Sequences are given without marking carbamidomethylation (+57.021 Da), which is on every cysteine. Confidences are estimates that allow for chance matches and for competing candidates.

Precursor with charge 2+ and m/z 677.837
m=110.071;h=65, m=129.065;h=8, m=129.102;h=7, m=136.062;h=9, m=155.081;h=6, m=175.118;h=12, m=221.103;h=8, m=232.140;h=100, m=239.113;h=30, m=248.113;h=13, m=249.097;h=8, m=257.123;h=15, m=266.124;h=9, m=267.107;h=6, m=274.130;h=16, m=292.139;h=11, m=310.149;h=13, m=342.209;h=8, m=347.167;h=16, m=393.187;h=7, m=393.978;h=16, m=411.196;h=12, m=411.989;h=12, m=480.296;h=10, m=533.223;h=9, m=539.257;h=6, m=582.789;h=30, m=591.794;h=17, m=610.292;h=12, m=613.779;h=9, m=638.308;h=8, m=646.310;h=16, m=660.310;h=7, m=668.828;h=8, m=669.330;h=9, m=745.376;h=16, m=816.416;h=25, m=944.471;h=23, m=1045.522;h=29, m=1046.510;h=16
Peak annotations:
imm(H): 110.071
b2-H2O: 155.081
y1: 175.118
int. TH-H2O: 221.103
y2: 232.140
int. TH: 239.113
b3-H2O: 292.139
b3: 310.149
y3: 347.167
b4-H2O: 393.187
b4: 411.196
y5: 533.223
b5: 539.257
y11-H2O^2: 582.789
y11^2: 591.794
b6: 610.292
y6: 646.310
precursor-H2O^2: 668.828
precursor-NH3^2: 669.330
y7: 745.376
y8: 816.416
y9: 944.471
y10: 1045.522
Rank 1: ATHTQAVLGEN(deam)GR [0.99]
Calculated mass: 1353.6637 Da | Explained intensity: 73% | Bonds covered: 10 of 12

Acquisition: This sample is of Saccharomycopsis capsularis origin. Cells scraped from YPD agar; Preomics iST lysis, LysC/trypsin digestion, with or without iST column fractionation; C18 nanoLC (60 or 180 min gradient) on Q Exactive, data-dependent top-12 HCD. The sample: strain: CBS5638; material: cells; time: 3 days (vegetative growth); medium: YPD agar. The enzyme used for digestion was trypsin. Instrument: Q Exactive, HCD.